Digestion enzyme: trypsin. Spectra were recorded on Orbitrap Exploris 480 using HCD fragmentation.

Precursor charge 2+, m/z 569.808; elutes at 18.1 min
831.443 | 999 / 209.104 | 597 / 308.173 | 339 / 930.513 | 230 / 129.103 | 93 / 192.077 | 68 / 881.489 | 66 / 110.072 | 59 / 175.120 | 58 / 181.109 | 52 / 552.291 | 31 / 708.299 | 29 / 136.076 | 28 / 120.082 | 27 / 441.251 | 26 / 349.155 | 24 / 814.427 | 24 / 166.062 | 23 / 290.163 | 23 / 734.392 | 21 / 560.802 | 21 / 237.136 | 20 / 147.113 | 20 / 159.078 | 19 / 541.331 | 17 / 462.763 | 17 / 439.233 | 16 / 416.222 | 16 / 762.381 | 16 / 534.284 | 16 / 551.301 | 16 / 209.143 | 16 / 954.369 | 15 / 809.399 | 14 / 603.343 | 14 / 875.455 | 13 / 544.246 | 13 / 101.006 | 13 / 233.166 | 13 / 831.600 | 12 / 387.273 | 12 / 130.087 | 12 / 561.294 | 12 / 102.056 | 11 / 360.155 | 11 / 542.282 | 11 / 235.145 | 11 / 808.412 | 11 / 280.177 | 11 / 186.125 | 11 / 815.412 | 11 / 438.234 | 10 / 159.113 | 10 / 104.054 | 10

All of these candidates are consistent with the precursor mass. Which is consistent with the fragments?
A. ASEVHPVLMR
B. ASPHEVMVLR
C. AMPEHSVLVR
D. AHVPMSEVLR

The peptide is AHVPMSEVLR (D). Compare the matched b and y ions: 3 for A, 4 for B, 3 for C and 10 for D.

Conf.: 99%
Fragment matches:
y1	175.120
y3	387.273
y5	603.343
y6	734.392
y7	831.443
y7^2+	416.222
y8	930.513
y9^2+	534.284
b2	209.104
b3	308.173
b3-H2O	290.163
a2	181.109
a3	280.177
prec-H2O^2+	560.802
prec-NH3^2+	561.294
int HV	237.136
int PMSEV	544.246
imm. E	102.056
imm. M	104.054
imm. H	110.072